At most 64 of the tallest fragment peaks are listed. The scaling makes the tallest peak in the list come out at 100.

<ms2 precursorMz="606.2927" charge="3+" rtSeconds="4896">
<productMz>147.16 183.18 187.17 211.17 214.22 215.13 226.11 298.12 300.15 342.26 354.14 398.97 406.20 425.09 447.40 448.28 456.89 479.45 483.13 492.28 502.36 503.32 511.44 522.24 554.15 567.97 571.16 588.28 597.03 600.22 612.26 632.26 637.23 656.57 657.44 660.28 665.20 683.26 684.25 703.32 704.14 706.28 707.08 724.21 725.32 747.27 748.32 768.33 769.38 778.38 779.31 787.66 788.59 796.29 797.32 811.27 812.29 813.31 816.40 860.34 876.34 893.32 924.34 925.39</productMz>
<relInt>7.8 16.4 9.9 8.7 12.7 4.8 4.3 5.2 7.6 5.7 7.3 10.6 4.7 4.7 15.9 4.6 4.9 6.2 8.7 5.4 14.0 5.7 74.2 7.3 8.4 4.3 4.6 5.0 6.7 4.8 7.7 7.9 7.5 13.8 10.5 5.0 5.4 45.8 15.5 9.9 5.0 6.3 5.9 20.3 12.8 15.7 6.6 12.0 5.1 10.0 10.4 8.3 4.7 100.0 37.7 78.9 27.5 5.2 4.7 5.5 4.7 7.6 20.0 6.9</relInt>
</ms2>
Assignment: APQQEELPLSSDM(ox)VEK (99%)
Modified residues: oxidation on M13
Theoretical neutral mass: 1815.8560 Da
Error: +0.1 ppm
Intensity explained: 67%
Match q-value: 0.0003
Explained peaks: y1 (147.16), y7++ (406.20), b4 (425.09), b8++ (447.40), y9-H2O++ (502.36), y9++ (511.44), y4 (522.24), b5 (554.15), y11++ (632.26), y5 (637.23), b6-H2O (665.20), b6 (683.26), b6 isotope (684.25), y6-H2O (706.28), y6 (724.21), a7 (768.33), b7-H2O (778.38), b7-NH3 (779.31), b7 (796.29), b7 isotope (797.32), y7 (811.27), y7 isotope (812.29), b8-NH3 (876.34), b8 (893.32), y8 (924.34), y8 isotope (925.39)

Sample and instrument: The digestion used trypsin. Peptides were fragmented with HCD. Fragment tolerance: 0.5 m/z.